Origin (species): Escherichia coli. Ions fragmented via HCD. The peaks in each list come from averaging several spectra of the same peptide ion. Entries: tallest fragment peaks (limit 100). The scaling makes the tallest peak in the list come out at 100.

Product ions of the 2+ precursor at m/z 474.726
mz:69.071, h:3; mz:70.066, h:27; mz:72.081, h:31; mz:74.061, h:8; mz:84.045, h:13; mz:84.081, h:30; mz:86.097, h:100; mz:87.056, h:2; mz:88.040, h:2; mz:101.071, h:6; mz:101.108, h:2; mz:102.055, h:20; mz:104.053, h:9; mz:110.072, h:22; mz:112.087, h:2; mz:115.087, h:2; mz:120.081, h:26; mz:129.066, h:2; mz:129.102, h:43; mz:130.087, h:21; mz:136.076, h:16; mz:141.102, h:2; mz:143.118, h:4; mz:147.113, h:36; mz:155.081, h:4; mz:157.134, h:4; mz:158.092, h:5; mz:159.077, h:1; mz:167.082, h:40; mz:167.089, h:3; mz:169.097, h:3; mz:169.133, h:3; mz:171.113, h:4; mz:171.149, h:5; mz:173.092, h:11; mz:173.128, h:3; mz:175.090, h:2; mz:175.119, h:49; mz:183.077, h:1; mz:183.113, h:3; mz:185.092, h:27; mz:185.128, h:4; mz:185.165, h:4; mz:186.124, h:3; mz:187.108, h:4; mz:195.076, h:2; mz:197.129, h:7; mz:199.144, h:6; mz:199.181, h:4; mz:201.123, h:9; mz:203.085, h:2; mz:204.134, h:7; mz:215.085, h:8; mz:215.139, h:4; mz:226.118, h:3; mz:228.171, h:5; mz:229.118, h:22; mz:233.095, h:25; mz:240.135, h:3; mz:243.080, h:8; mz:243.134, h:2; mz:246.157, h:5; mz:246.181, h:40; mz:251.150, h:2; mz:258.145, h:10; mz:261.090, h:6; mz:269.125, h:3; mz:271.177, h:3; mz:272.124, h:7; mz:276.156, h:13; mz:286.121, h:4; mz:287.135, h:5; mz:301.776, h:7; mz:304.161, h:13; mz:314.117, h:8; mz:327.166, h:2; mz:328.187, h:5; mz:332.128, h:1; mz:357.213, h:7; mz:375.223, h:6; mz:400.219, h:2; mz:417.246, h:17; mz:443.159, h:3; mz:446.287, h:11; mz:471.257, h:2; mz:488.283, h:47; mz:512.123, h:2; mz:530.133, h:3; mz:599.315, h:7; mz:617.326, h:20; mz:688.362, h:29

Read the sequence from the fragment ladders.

In neutral form, the 2+ precursor at m/z 474.726 has a mass of 947.437 Da.

y ladder, read from the C-terminal end, beginning with water plus a proton (19.018):
y1 175.119: +156.101 = R
y2 304.161: +129.042 = E
y3 417.246: +113.085 = L/I
y4 488.283: +71.037 = A
y5 617.326: +129.043 = E
y6 688.362: +71.036 = A
MH+ exceeds the last y ion by 260.08, corresponding to possibly E + M (order not shown)

Start at 1.007 (a proton) and follow the b series from the N-terminus:
b2 261.090: +260.083 = possibly E + M (order not shown)
b3 332.128: +71.038 = A

These steps get as far as <260.083>AEALER, leaving the gaps open. Any L could be I.

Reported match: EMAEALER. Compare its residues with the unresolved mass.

260.083 = EM (calculated 260.083)
The peptide's calculated mass is 947.438 Da.

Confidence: 99%
Ion assignments:
- 84.045: E-H2O immonium
- 86.097: L/I immonium
- 102.055: a1
- 104.053: M immonium
- 112.087: R-NH3 immonium
- 158.092: y1-NH3
- 175.119: y1
- 233.095: a2
- 243.080: b2-H2O
- 261.090: b2
- 272.124: int. AEA
- 287.135: y2-NH3
- 304.161: y2
- 314.117: b3-H2O
- 332.128: b3
- 400.219: y3-NH3
- 417.246: y3
- 443.159: b4-H2O
- 471.257: y4-NH3
- 488.283: y4
- 599.315: y5-H2O
- 617.326: y5
- 688.362: y6